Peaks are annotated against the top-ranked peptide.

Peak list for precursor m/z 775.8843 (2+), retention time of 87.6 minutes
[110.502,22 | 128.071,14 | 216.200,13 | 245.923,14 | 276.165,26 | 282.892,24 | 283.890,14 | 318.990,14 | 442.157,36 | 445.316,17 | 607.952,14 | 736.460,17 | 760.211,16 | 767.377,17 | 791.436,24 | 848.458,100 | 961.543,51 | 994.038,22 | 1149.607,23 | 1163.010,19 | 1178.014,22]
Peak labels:
m/z 791.44: y7
m/z 848.46: y8
m/z 961.54: y9
m/z 1149.61: y11
m/z 442.16: b5-NH3
m/z 767.38: precursor-NH3++
Top candidate: QSADGMLGPGVYLSR
Posterior probability: 90%
PTMs: none
Chemical formula: C66H107N19O22S
Error: -1.2 ppm
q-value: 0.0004
Organism: Sparus aurata
Observed mass: 1549.754 Da

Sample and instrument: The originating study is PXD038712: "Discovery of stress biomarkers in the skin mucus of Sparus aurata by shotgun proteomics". This one is from Sparus aurata. Conditions of this sample: material: skin mucus; treatment: hypoxia. Protease for the digest: trypsin. The instrument used was Q Exactive.